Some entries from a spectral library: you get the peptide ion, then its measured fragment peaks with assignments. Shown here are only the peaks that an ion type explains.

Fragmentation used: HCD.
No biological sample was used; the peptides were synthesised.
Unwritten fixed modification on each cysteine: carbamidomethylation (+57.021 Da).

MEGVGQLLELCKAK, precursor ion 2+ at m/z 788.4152
129.1024 <55> <y1-H2O>
147.1130 <8> <y1>
218.1498 <15> <y2>
233.0958 <20> <a2>
261.0904 <41> <b2>
286.1394 <5> <internal-EGV>
318.1117 <57> <b3>
346.2451 <14> <y3>
389.1853 <51> <a4>
417.1805 <21> <b4>
506.2756 <25> <y4>
580.3287 <26> <y10++>
585.2312 <4> <b6-NH3>
602.2577 <10> <b6>
619.3594 <26> <y5>
629.8625 <19> <y11++>
658.3738 <87> <y12++>
713.8925 <9> <y13-H2O++>
715.3499 <15> <b7>
722.8959 <26> <y13++>
748.4031 <41> <y6>
779.4128 <47> <precursor-H2O++>
828.4323 <8> <b8>
861.4863 <57> <y7>
957.4703 <7> <b9>
974.5709 <47> <y8>
1102.6254 <16> <y9>
1142.6306 <7> <y10-NH3>
1159.6516 <100> <y10>
1258.7161 <6> <y11>
1315.7449 <24> <y12>
How sure: high

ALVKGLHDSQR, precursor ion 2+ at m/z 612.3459
157.1329 <6> <a2>
175.1184 <22> <y1>
185.1285 <24> <b2>
284.1937 <14> <b3>
390.2077 <31> <y3>
470.7529 <53> <y8++>
505.2322 <17> <y4>
520.2844 <74> <y9++>
642.2994 <22> <y5>
755.3896 <10> <y6>
812.3976 <100> <y7>
834.4788 <13> <b8>
940.4962 <30> <y8>
How sure: high

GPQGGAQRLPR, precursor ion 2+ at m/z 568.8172
101.0711 <7> <Q immonium>
112.0871 <11> <R-NH3 immonium>
127.0867 <55> <a2>
155.0816 <36> <b2>
157.1088 <4> <y1-H2O>
175.1190 <28> <y1>
198.1239 <3> <internal-PQ-CO>
226.1186 <14> <internal-PQ>
255.1452 <24> <a3>
265.1299 <10> <b3-H2O>
272.1715 <34> <y2>
283.1397 <11> <b3>
340.1621 <7> <b4>
380.1576 <4> <b5-NH3>
385.2561 <19> <y3>
399.2386 <5> <y7++>
419.2386 <5> <y8-NH3++>
427.7523 <9> <y8++>
451.1935 <4> <b6-NH3>
483.2675 <13> <y9-NH3++>
491.7806 <6> <y9++>
524.3311 <10> <y4-NH3>
531.7938 <14> <y10-NH3++>
540.3076 <21> <y10++>
559.8127 <24> <precursor-H2O++>
560.3066 <61> <precursor-NH3++>
652.3887 <12> <y5-NH3>
723.4290 <9> <y6-NH3>
752.3782 <19> <b8>
780.4462 <23> <y7-NH3>
797.4794 <4> <y7>
837.4688 <100> <y8-NH3>
848.4373 <3> <b9-NH3>
854.4951 <18> <y8>
865.4654 <13> <b9>
962.5175 <8> <b10>
965.5279 <38> <y9-NH3>
982.5597 <8> <y9>
How sure: high

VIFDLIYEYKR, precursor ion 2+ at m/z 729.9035
120.0809 <16> <F immonium>
136.0754 <3> <Y immonium>
175.1193 <23> <y1>
185.1648 <92> <a2>
213.1596 <53> <b2>
235.1070 <4> <internal-FD-CO>
261.1595 <3> <internal-IF>
263.1020 <13> <internal-FD>
303.2135 <5> <y2>
376.1875 <29> <internal-IFD>
436.2346 <3> <y6++>
466.2805 <13> <y3>
475.2560 <20> <b4>
489.2715 <7> <internal-IFDL>
492.7788 <10> <y7++>
550.2888 <9> <y8++>
560.3444 <8> <a5>
588.3354 <9> <b5>
595.3210 <16> <y4>
623.8282 <31> <y9++>
680.3705 <6> <y10++>
758.3826 <87> <y5>
871.4657 <56> <y6>
984.5532 <40> <y7>
1099.5764 <42> <y8>
1228.6185 <3> <y9-H2O>
1246.6449 <100> <y9>
1359.7461 <4> <y10>
How sure: high